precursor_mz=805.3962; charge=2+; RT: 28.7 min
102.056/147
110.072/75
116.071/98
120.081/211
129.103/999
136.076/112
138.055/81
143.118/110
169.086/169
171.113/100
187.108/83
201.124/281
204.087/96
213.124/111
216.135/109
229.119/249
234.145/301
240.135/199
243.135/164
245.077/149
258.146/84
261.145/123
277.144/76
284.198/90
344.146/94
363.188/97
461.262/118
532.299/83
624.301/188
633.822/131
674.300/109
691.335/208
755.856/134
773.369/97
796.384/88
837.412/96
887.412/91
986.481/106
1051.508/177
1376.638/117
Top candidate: VEDSKDVNVNFEKS
Chance of being right: 0.99
Other candidates: none close
PTMs: none | Molecular formula: C68H108N18O27 | Calculated monoisotopic mass: 1608.7631 Da | Precursor mass error: +9.1 ppm | Bonds covered: 10 of 13 | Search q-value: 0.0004 | Organism: Mus musculus | Neutral mass: 1608.778 Da | Residues whose order the peaks leave open: S4-K5, N10-F11, K13-S14
Interpreted peaks: [(234.145, "y2"), (363.188, "y3"), (624.301, "y5"), (837.412, "y7"), (1051.508, "y9"), (633.822, "y11^2"), (691.335, "y12^2"), (755.856, "y13^2"), (229.119, "b2"), (344.146, "b3"), (674.300, "b6"), (773.369, "b7"), (887.412, "b8"), (986.481, "b9"), (1376.638, "b12"), (216.135, "y2-18"), (201.124, "a2"), (796.384, "prec-18^2"), (240.135, "int EK-18"), (245.077, "int ED"), (258.146, "int EK"), (102.056, "imm(E)"), (120.081, "imm(F)")]

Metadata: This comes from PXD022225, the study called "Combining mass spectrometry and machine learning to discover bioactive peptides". The sample was obtained from Mus musculus. Heat-stabilized tissue extracted with 0.5% acetic acid or 6 M urea, 10 kDa MWCO filtration, C8 StageTips, no reduction/alkylation; nano-LC C18 160 min gradient on Q Exactive/QE HF, top6 HCD DDA. Sample conditions: material: brain; strain: C57BL/KS; genotype: Lepr db/+; health: lean control; time: age 15 weeks. Enzyme field: none; sample not digested. Ions fragmented via HCD.